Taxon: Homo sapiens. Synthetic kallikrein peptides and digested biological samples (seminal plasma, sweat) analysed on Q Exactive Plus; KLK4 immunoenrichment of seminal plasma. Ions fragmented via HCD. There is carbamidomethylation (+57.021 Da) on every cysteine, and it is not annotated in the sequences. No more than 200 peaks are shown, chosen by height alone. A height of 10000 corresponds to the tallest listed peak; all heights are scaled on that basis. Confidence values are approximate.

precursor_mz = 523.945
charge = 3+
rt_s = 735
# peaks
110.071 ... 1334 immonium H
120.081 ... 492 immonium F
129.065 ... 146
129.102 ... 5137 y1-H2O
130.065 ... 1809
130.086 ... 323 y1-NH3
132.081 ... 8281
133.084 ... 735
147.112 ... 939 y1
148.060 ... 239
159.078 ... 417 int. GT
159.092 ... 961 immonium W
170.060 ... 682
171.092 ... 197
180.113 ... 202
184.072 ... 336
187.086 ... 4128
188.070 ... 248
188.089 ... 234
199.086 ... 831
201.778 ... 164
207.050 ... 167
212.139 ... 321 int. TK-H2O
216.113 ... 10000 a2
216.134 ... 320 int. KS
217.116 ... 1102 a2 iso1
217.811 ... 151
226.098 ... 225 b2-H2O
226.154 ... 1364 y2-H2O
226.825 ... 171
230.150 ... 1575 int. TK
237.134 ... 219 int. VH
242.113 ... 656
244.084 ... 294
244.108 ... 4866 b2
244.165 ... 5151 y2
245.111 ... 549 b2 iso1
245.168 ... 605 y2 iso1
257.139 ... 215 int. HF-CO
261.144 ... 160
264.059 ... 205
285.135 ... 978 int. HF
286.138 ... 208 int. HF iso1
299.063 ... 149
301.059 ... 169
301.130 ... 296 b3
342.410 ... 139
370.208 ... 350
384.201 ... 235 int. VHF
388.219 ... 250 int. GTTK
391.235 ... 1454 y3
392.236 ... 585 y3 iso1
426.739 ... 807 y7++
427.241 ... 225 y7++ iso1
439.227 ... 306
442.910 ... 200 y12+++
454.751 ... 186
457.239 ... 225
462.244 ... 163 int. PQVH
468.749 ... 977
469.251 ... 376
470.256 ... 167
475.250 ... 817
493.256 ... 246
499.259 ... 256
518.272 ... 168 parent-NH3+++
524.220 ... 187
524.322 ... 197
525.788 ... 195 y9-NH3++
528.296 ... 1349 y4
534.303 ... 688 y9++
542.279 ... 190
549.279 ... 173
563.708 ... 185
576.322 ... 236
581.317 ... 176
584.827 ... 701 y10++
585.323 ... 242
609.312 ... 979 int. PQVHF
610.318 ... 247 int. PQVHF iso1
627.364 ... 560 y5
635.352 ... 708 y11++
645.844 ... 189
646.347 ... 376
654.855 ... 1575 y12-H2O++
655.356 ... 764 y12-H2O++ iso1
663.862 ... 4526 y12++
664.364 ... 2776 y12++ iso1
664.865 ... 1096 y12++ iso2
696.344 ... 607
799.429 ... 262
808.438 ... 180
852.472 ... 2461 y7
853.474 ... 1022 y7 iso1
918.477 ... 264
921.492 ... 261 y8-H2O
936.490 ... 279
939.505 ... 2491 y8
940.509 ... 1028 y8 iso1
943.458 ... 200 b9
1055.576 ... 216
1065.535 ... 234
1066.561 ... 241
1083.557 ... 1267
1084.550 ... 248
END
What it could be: {"GWGTTKSPQVHFPK": "99%"}
Bonds covered: 11 of 13 | Protein match: Kallikrein-5 (KLK5, Q9Y337) | Residues: 189-202 | Neutral mass: 1568.813 Da